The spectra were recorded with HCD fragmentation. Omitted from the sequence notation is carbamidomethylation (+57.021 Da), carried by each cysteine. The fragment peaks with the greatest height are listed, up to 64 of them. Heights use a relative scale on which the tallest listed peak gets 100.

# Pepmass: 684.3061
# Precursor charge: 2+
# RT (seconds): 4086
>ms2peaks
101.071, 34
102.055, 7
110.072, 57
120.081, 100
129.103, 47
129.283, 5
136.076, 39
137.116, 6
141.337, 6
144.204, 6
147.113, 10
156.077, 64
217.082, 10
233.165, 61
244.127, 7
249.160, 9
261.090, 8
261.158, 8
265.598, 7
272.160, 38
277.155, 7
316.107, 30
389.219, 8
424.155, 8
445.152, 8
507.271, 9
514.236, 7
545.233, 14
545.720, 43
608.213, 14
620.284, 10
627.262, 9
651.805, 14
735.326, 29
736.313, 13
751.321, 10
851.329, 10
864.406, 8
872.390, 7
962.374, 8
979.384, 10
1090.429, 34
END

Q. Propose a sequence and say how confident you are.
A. FLQQDKYECH (99%)

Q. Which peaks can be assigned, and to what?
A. {"156.077": "y1 +H", "316.107": "y2 +C", "445.152": "y3 +E", "608.213": "y4 +Y", "736.313": "y5 +K", "851.329": "y6 +D", "979.384": "y7 +Q", "261.158": "b2 +FL", "389.219": "b3 +Q", "962.374": "y7-NH3", "1090.429": "y8-NH3", "545.233": "y8-H2O 2+", "545.720": "y8-NH3 2+", "233.165": "a2", "101.071": "Q immonium", "102.055": "E immonium", "110.072": "H immonium", "120.081": "F immonium", "136.076": "Y immonium"}